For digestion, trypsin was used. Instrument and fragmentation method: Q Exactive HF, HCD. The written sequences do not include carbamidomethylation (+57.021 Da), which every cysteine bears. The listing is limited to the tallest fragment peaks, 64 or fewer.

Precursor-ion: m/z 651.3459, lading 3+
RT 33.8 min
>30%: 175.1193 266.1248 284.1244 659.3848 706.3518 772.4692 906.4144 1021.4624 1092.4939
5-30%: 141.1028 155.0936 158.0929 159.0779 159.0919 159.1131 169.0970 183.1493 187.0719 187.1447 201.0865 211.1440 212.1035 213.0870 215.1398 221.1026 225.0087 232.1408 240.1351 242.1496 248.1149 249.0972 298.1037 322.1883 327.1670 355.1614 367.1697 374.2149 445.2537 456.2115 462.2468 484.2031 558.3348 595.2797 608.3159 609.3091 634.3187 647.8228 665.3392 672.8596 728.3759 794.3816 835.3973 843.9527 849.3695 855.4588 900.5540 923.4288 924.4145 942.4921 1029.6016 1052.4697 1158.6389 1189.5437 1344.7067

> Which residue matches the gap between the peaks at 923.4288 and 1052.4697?
The gap comes to 129.0409. The residue that fits is glutamate (E), residue mass 129.0426.

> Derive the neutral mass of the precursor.
In daltons, 1951.016, from (m/z − 1.00728) × 3.

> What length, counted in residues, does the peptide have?
17 residues in total.

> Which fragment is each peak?
659.3848 y6+, 772.4692 y7+, 175.1193 y1+, 266.1248 b2+, 558.3348 y5+, 445.2537 y4+, 249.0972 b2-NH3+, 1052.4697 b9+, 608.3159 b5+, 900.5540 y8+, 374.2149 y3+, 1344.7067 y12+, 843.9527 y15++, 794.3816 b7+, 248.1149 b2-H2O+, 367.1697 b3+, 1029.6016 y9+, 728.3759 y13-NH3++, 1158.6389 y10+, 923.4288 b8+, 672.8596 y12++, 158.0929 y1-NH3+, 665.3392 b6+, 462.2468 b4-H2O+

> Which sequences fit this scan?
HQTLQGEEEKLTLAAQR
Chance of being right: 99%